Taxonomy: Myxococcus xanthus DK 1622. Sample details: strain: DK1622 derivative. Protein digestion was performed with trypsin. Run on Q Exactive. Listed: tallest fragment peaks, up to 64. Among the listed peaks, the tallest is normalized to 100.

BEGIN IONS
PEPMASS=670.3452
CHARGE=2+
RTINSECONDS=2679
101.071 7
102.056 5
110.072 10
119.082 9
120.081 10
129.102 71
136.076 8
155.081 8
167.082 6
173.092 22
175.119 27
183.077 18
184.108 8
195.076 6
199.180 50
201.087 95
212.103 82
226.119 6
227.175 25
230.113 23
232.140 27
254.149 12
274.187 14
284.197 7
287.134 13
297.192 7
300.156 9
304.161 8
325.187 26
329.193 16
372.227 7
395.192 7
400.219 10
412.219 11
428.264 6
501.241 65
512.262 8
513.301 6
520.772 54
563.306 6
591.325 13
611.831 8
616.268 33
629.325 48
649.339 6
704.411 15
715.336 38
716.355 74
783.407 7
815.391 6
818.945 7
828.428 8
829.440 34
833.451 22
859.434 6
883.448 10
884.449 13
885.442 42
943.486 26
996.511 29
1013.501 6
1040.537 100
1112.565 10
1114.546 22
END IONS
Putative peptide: EAVPNISPEEVR
Assignment confidence: almost certain, 99%
PTMs: none; Elemental formula: C57H94N16O21; Mass error: -1.6 ppm; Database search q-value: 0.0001; Protein match: Uncharacterized protein (MXAN_1962, Q1DAX6); Protein positions: 46-57; Neutral mass: 1338.676 Da
Fragment matches:
m/z 102.056: a1
m/z 173.092: a2
m/z 175.119: y1
m/z 183.077: b2-H2O
m/z 201.087: b2
m/z 274.187: y2
m/z 300.156: b3
m/z 325.187: int(PNI)
m/z 412.219: int(PNIS)
m/z 512.262: y9-NH3++
m/z 520.772: y9++
m/z 629.325: y5
m/z 716.355: y6
m/z 829.440: y7
m/z 943.486: y8
m/z 1040.537: y9